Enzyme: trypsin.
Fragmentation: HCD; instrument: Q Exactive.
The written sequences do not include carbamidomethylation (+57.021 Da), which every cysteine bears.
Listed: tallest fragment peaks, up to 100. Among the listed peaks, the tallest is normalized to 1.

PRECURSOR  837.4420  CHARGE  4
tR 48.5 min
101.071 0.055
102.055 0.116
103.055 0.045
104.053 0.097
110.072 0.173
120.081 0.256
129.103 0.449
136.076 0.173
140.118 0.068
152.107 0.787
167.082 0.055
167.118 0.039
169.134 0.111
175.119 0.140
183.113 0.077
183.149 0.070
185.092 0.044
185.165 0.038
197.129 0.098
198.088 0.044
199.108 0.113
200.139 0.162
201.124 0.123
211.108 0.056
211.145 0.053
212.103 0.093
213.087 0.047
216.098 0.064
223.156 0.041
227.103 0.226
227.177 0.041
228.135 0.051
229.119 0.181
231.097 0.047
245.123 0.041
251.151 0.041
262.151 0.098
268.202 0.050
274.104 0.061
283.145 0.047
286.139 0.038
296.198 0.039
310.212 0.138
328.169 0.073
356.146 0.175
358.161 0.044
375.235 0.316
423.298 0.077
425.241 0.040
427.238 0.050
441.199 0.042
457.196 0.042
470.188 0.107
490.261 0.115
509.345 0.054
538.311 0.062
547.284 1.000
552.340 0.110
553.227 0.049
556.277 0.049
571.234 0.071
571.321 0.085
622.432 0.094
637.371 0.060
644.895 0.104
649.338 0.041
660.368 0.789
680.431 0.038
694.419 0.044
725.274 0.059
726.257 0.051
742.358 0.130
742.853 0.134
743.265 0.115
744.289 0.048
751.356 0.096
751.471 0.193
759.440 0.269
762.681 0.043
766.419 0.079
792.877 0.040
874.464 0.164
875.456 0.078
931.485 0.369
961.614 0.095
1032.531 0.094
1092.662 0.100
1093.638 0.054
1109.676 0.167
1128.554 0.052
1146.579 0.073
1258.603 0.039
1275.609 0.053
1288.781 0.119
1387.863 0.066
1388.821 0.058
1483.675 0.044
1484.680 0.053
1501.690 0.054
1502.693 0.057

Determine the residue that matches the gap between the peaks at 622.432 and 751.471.
A gap of 129.039 fits glutamate (E), residue mass 129.043.

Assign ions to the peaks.
y5 547.284; y6 660.368; y9 931.485; y3 375.235; y7 759.440; internal EP 227.103; b7 751.471; internal VE 229.119; internal PEE 356.146; y8 874.464; b2 200.139; y1 175.119; internal PVL 310.212; y14-NH3 2+ 742.853; y14-H2O 2+ 742.358; internal LS 201.124; b11 1288.781; Imm-E 102.055; y4 490.261; internal TP 199.108; internal PV-CO 169.134; internal PVLLE 552.340; internal PEEN 470.188; b11 2+ 644.895; b10 1092.662; y2 262.151; internal PV 197.129; Imm-M 104.053; y14 2+ 751.356; b9 961.614; b6 622.432; y10 1032.531; internal PIMK[+68.0262]VE 766.419; internal PVLL 423.298; b2-NH3 183.113; internal MK[+68.0262] 328.169; y11 1146.579; internal PEENT 571.234; internal PI-CO 183.149; internal NT 216.098; b10-NH3 2+ 538.311; internal TGD 274.104; internal PIMK[+68.0262]V 637.371; y14 M+1 1502.693; internal VE-H2O 211.108; b5 509.345; y14 1501.690; y12 1275.609; internal PI 211.145; y14-NH3 1484.680; y11-H2O 1128.554; internal MK[+68.0262]V 427.238; internal K[+68.0262]V-CO 268.202; internal MK[+68.0262]VE 556.277; internal ET 231.097; internal ET-H2O 213.087; internal EVE 358.161; internal NT-H2O 198.088; b12 2+ 694.419; internal ETPE 457.196; y2-NH3 245.123; internal LL 227.177; y15-H2O 2+ 792.877; internal K[+68.0262]VE 425.241; y12-NH3 1258.603; internal K[+68.0262]V 296.198; internal IGD 286.139

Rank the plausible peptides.
AKPVLLEPIMK[+68.0262]VEVETPEENTGDVIGDLSR
Conf.: high, 99%

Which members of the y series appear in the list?
y1, y2, y3, y4, y5, y6, y7, y8, y9, y10, y11, y12 and y14.